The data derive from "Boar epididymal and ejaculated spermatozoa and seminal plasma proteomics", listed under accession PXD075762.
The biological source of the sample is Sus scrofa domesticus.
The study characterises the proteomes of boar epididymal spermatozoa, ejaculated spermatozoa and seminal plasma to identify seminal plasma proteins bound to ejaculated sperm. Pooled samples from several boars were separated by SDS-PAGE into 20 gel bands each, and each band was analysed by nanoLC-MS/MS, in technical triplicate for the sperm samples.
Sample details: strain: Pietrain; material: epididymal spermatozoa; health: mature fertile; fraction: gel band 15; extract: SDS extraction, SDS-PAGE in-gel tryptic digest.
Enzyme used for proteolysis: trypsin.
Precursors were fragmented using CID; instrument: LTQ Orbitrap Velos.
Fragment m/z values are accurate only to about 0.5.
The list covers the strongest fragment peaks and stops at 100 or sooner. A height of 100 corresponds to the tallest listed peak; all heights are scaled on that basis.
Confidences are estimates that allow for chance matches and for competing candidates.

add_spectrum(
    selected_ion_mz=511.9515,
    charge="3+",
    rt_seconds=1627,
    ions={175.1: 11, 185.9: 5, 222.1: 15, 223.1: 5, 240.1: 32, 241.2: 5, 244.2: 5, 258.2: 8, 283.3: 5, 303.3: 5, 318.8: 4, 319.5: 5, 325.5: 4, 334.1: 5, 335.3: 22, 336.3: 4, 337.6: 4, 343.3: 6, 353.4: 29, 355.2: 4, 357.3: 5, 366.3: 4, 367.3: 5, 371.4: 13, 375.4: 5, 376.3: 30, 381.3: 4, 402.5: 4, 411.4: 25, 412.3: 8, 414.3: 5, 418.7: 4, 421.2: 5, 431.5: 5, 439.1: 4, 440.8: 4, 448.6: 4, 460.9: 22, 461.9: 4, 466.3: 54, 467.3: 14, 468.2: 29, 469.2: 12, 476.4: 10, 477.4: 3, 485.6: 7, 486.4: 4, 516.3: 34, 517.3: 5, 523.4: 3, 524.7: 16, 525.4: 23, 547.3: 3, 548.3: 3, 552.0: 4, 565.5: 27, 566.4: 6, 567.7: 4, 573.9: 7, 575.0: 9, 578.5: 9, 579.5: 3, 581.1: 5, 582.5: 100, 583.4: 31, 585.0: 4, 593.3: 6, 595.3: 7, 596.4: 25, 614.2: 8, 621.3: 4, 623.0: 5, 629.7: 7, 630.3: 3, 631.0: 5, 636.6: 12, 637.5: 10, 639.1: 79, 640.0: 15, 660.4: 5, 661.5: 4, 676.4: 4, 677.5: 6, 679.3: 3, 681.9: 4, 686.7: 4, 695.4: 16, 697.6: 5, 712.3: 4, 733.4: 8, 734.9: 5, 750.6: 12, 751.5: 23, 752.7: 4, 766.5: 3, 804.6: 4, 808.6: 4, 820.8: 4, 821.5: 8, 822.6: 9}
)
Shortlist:
  EKLN[+0.9840]QVANAVYKR: 70%
  EKLNQ[+0.9840]VANAVYKR: 20%
Same sequence; the site is what is uncertain.
Observed mass: 1532.833 Da
Peak labels (best match): y1 at 175.1, y2 at 303.3, y3 at 466.3, y4 at 565.5, y5 at 636.6, y6 at 750.6, y7 at 821.5, y7(2+) at 411.4, y8(2+) at 460.9, y10(2+) at 582.5, y11(2+) at 639.1, b2 at 258.2, b3 at 371.4, b3-H2O at 353.4, b5-H2O at 596.4, b9-H2O(2+) at 476.4, a3 at 343.3, y3 isotope at 467.3, y4 isotope at 566.4